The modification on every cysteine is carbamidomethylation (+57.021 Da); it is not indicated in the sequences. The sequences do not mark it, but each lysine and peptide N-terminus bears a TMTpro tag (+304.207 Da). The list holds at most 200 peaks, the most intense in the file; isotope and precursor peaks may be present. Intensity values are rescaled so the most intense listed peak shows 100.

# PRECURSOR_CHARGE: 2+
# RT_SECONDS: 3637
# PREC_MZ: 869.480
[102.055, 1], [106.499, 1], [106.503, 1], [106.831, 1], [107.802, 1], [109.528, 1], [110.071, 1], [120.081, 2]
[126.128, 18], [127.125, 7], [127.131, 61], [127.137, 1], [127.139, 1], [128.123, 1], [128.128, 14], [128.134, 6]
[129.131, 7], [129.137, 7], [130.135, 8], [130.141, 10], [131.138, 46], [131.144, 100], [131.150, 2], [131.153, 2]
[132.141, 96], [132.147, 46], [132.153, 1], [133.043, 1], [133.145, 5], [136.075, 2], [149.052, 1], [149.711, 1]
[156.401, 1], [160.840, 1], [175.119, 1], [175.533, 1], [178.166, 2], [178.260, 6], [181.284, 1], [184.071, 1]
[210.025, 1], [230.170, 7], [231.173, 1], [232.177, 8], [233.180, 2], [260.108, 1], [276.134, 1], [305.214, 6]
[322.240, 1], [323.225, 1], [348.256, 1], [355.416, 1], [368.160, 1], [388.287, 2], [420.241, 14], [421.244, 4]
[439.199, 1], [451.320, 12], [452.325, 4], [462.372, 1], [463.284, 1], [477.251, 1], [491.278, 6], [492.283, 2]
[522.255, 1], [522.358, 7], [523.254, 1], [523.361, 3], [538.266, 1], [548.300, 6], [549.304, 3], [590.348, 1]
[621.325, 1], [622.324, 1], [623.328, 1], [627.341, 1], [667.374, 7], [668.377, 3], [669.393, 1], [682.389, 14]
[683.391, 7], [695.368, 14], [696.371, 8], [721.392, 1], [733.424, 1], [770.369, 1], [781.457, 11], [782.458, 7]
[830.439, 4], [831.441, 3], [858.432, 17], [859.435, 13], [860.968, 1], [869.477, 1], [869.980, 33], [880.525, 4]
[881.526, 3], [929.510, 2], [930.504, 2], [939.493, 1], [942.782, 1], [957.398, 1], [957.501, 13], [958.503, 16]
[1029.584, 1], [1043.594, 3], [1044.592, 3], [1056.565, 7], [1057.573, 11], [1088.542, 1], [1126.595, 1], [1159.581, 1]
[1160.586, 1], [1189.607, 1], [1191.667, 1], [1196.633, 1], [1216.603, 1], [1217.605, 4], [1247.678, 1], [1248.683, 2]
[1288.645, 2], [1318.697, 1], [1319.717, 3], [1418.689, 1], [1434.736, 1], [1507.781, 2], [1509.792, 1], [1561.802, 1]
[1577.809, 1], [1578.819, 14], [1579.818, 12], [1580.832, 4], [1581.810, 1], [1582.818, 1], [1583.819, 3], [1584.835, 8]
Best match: DAGFYVVCAK (0.99)
Chemical formula: C67[13C]14H126N14[15N]4O21S
Calculated monoisotopic mass: 1736.9417 Da
Share of listed intensity explained: 77%
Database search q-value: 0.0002
Protein: Titin (Ttn, A2ASS6)
Location: 32884-32893
Measured neutral mass: 1736.945 Da
Assignments: 131.144 is reporter ion, 132.141 is reporter ion, 127.131 is reporter ion, 131.138 is reporter ion, 132.147 is reporter ion, 126.128 is reporter ion, 858.432 is b5, 682.389 is y3, 128.128 is reporter ion, 420.241 is b1, 695.368 is b4, 957.501 is b6, 859.435 is b5 iso1, 451.320 is y1, 781.457 is y4, 130.141 is reporter ion, 696.371 is b4 iso1, 130.135 is reporter ion, 129.137 is reporter ion, 522.358 is y2, 683.391 is y3 iso1, 782.458 is y4 iso1, 127.125 is reporter ion, 129.131 is reporter ion, 667.374 is a4, 1056.565 is b7, 128.134 is reporter ion, 548.300 is b3, 305.214 is tag ion, 491.278 is b2, 133.145 is reporter ion, 880.525 is y5, 421.244 is b1 iso1, 830.439 is a5, 452.325 is y1 iso1, 881.526 is y5 iso1, 831.441 is a5 iso1, 549.304 is b3 iso1, 1043.594 is y6, 668.377 is a4 iso1, 523.361 is y2 iso1, 136.075 is immonium Y, 929.510 is a6, 131.150 is reporter ion, 492.283 is b2 iso1, 120.081 is immonium F, 1216.603 is b8, 132.153 is reporter ion, 463.284 is a2, 127.137 is reporter ion, 127.139 is reporter ion, 939.493 is b6-H2O, 439.199 is internal-AGFY, 368.160 is internal-GFY, 869.477 is parent++, 860.968 is parent-NH3++, 276.134 is internal-AGF, 1247.678 is y8, 260.108 is internal-VC, 128.123 is reporter ion, 133.043 is immonium C(cam)

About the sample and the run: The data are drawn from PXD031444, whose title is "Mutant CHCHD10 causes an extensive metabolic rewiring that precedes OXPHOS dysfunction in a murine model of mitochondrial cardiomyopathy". Organism: Mus musculus. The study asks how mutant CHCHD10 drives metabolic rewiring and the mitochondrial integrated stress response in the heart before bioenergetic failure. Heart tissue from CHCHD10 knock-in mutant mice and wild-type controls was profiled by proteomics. Proteolysis: trypsin. Fragmentation: HCD; instrument: Orbitrap Fusion Lumos.